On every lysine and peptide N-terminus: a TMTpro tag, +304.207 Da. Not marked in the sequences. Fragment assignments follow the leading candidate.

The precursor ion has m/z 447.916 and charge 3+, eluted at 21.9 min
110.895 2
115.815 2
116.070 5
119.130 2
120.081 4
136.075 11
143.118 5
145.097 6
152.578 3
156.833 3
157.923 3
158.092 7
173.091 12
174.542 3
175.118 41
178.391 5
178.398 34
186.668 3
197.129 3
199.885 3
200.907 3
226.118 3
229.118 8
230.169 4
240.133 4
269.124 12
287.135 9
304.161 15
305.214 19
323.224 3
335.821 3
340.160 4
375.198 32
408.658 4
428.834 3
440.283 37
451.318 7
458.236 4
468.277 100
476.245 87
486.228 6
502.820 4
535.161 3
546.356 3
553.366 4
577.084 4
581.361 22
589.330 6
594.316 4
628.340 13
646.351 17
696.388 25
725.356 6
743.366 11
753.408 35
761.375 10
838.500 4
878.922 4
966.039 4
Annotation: y1 +R 175.118, y2 +E 304.161, y3 +A 375.198, y4 +T 476.245, y5 +L 589.330, y6 +G 646.351, y7 +D 761.375, b1 +Y 468.277, b2 +L 581.361, b3 +D 696.388, b4 +G 753.408, y1-NH3 158.092, y2-NH3 287.135, y4-H2O 458.236, y6-H2O 628.340, y7-H2O 743.366, a1 440.283, a2 553.366, internal TA-CO 145.097, internal TA 173.091, internal LD 229.118, Imm-Y 136.075, intact tag 305.214
Sequence: YLDGLTAER
Est. probability: 0.99
PTMs: only the fixed ones
Explained intensity: 75%
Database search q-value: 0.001
Protein match: Keratin, type II cytoskeletal 2 epidermal (KRT2, P35908)
Residues: 239-247
Species: Homo sapiens
Measured neutral mass: 1340.726 Da
Residues whose order the peaks leave open: none

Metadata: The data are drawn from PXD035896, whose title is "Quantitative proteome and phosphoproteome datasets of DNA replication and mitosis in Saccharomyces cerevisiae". The sample was prepared from Saccharomyces cerevisiae. The sample: strain: W303; material: cells; genotype: wild type; medium: YEPD (yeast extract, peptone, glucose); method: TMT isobaric labelling. Protease used: trypsin. Note that fragmentation was by HCD.